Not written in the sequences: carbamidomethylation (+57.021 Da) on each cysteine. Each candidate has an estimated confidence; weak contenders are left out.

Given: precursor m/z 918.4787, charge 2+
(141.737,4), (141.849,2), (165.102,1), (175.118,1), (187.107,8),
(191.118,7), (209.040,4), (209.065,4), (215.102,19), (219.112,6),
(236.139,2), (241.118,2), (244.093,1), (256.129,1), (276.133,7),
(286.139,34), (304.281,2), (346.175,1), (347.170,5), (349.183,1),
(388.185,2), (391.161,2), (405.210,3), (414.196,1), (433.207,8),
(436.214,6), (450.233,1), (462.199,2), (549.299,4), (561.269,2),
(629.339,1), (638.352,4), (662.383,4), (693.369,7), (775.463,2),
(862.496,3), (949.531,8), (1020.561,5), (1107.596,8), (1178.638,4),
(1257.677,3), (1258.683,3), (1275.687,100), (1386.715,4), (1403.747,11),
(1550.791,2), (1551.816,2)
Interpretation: DVAFQPASASSLLLSSSR
Estimated confidence: 99%
Chemical formula: C79H130N22O28 | Share of listed intensity explained: 89% | Backbone bonds with an ion: 15 of 17 | Source protein: WD domain, G-beta repeat-containing protein (TGGT1_201700, A0A125YTV7) | Protein's organism: Toxoplasma gondii | Observed mass: 1834.943 Da | Order taken from the database: D1-V2
Annotated peaks:
175.12 y1
187.11 a2
191.12 internal AF-CO
215.10 b2
219.11 internal AF
256.13 internal PAS
276.13 internal FQ
286.14 b3
347.17 internal AFQ
349.18 y3
405.21 a4
414.20 internal PASAS
433.21 b4
436.21 y4
549.30 y5
561.27 b5
629.34 y13-H2O^2+
638.35 y13^2+
662.38 y6
693.37 y14-H2O^2+
775.46 y7
862.50 y8
949.53 y9
1020.56 y10
1107.60 y11
1178.64 y12
1257.68 y13-H2O
1258.68 y13-H2O isotope
1275.69 y13
1386.72 y14-NH3
1403.75 y14

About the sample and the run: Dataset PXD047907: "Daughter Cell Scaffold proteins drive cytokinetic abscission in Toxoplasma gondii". The biological source of the sample is Toxoplasma gondii GT1. Tachyzoite lysates immunoprecipitated with anti-HA (Protein A beads); inputs urea/trypsin digested, IPs digested with iST kit (Trypsin/LysC); nanoLC C18 90 min gradient on Q Exactive HF, DDA top20 HCD. Recorded for this sample: material: tachyzoites. Cleaved with trypsin.